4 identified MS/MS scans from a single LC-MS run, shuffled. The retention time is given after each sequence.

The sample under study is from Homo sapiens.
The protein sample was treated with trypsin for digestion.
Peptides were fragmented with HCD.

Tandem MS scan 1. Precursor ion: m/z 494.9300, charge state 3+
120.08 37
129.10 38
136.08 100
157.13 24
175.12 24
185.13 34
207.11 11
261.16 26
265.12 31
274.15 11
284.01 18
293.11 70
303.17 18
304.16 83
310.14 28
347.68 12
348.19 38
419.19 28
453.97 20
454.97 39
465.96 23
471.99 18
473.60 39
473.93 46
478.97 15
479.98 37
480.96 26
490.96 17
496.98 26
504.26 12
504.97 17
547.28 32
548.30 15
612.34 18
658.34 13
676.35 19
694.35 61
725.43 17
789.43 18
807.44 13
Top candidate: SRM[Oxidation]LATLFKDER [99%]
Fragment matches: imm. F = 120.08, y1 = 175.12, y2 = 304.16, y5++ = 347.68, y3 = 419.19, precursor-CH4SO+++ = 473.60, precursor-CH4SO+++ M+1 = 473.93, b4 = 504.26, y4 = 547.28, b6-CH4SO = 612.34, b6-H2O = 658.34, b6 = 676.35, y5 = 694.35, b7-CH4SO = 725.43, b7 = 789.43, y6 = 807.44
Eluted at 33.8 min

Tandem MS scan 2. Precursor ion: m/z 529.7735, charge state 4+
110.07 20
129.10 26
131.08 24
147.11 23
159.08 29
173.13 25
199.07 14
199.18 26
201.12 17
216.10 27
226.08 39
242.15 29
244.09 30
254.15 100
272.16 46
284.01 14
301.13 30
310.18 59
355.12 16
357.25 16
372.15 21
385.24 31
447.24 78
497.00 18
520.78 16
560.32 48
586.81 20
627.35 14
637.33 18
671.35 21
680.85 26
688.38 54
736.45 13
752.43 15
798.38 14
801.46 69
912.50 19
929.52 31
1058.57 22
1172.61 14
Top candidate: ASLLQNESTNEQLQIHYK [99%]
Fragment matches: imm. H = 110.07, y1-H2O = 129.10, a2 = 131.08, y1 = 147.11, b2 = 159.08, internal SL-CO = 173.13, internal SL = 201.12, internal TN = 216.10, internal NE-H2O = 226.08, internal LQ = 242.15, internal NE = 244.09, b3-H2O = 254.15, b3 = 272.16, internal HY = 301.13, y2 = 310.18, a4 = 357.25, internal QNE = 372.15, b4 = 385.24, y3 = 447.24, y8-H2O++ = 520.78, y4 = 560.32, y9++ = 586.81, b6 = 627.35, y10++ = 637.33, y5-NH3 = 671.35, y11++ = 680.85, y5 = 688.38, y6 = 801.46, y7-NH3 = 912.50, y7 = 929.52, y8 = 1058.57, y9 = 1172.61
Eluted at 39.2 min

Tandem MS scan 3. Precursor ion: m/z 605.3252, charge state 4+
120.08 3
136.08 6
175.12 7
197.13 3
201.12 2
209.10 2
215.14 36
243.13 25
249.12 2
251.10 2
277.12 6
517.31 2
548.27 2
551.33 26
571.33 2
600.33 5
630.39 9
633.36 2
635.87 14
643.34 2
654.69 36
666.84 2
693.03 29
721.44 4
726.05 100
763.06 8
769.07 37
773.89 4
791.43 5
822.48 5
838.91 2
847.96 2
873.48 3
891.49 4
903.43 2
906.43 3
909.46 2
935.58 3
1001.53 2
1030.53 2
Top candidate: LEVDYSIGRDIQRQDLSAIAR [99%]
Fragment matches: imm. Y = 136.08, y1 = 175.12, internal SI = 201.12, a2 = 215.14, b2 = 243.13, internal YS = 251.10, y5 = 517.31, y15+++ = 571.33, y16+++ = 600.33, y6 = 630.39, y11++ = 635.87, y17+++ = 654.69, y18+++ = 693.03, y19+++ = 726.05, y20+++ = 769.07, y14-NH3++ = 791.43, y15-NH3++ = 847.96, y8 = 873.48, y16-NH3++ = 891.49, b18++ = 1030.53
Eluted at 45.7 min

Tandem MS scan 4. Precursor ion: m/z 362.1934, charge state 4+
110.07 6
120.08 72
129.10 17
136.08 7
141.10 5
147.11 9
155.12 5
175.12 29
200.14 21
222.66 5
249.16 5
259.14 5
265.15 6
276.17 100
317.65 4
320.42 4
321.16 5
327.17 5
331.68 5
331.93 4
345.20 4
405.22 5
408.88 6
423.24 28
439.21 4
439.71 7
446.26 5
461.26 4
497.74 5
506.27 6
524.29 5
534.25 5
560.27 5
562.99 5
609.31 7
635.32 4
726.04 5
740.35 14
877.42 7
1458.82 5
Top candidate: NLVNKHSETFTR [99%]
Fragment matches: imm. H = 110.07, imm. F = 120.08, y1 = 175.12, a2 = 200.14, y2-NH3 = 259.14, y2 = 276.17, y3-H2O = 405.22, y3 = 423.24, y7++ = 439.21, y4-H2O = 506.27, y5-H2O = 635.32, y6 = 740.35, y7 = 877.42
Eluted at 23.9 min